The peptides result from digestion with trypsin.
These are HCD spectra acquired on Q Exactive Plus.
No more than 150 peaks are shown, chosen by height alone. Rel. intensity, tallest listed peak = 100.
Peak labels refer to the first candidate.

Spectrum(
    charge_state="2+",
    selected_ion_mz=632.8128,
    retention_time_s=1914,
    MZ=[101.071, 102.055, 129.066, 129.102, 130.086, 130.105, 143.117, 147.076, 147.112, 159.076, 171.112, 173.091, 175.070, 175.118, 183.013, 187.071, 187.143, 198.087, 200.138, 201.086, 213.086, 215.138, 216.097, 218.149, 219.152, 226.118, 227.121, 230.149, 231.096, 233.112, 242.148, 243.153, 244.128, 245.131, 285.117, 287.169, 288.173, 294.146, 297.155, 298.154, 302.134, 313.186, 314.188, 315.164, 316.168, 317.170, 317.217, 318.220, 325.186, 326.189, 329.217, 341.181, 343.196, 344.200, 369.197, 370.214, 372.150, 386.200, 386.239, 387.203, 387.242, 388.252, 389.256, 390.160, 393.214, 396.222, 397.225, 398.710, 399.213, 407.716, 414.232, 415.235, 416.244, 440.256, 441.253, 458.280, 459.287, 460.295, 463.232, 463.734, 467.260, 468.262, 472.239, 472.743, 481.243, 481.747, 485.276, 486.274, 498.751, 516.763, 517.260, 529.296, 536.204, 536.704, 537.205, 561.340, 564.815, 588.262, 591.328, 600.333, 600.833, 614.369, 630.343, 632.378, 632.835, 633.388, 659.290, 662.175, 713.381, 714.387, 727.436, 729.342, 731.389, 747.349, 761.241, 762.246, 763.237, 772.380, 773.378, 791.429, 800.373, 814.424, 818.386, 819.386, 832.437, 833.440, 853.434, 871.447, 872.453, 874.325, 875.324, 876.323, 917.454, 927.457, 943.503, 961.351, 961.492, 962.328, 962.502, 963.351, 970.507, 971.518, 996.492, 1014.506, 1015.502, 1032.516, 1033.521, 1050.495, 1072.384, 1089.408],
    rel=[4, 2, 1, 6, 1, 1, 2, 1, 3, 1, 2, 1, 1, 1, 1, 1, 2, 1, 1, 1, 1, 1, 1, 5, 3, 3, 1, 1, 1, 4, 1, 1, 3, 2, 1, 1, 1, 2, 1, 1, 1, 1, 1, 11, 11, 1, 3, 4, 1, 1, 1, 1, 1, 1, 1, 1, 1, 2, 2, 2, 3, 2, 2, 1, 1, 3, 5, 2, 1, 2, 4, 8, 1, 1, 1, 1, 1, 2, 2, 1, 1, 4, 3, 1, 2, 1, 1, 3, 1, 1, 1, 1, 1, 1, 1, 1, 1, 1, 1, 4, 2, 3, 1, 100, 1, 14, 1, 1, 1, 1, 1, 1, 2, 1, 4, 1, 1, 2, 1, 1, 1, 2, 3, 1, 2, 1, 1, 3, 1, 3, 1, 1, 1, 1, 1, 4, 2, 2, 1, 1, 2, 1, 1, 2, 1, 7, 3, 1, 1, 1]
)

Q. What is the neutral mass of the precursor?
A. 1263.611 Da [(m/z − 1.00728) × 2].

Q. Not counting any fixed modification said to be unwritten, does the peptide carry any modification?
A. Negative.

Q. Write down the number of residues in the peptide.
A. 12 amino acid residues.

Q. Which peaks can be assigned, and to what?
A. y2 +VD (233.112) | y10 (1050.495) | b2 +TL (215.138) | b5 +KGE (529.296) | b6 +T (630.343) | b7 +T (731.389) | b8 +T (832.437) | b9^2 +E (481.243) | b10 +A (1032.516) | b10^2 (516.763) | b7-H2O (713.381) | b8-H2O (814.424) | b8-H2O^2 (407.716) | b9-H2O^2 (472.239) | b10-H2O (1014.506) | a2 (187.143) | Imm-E (102.055) | b9-H2O^2 M+1 (472.743) | b9^2 M+1 (481.747) | b10^2 M+1 (517.260) | b7-H2O M+1 (714.387) | b8 M+1 (833.440) | b10-H2O M+1 (1015.502) | b10 M+1 (1033.521)

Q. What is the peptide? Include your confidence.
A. TLKGETTTEAVD [99%]

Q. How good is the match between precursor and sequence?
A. The computed m/z is 632.8170; the error is therefore -6.6 ppm.

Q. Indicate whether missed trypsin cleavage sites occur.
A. The number of missed sites is 1: after K3.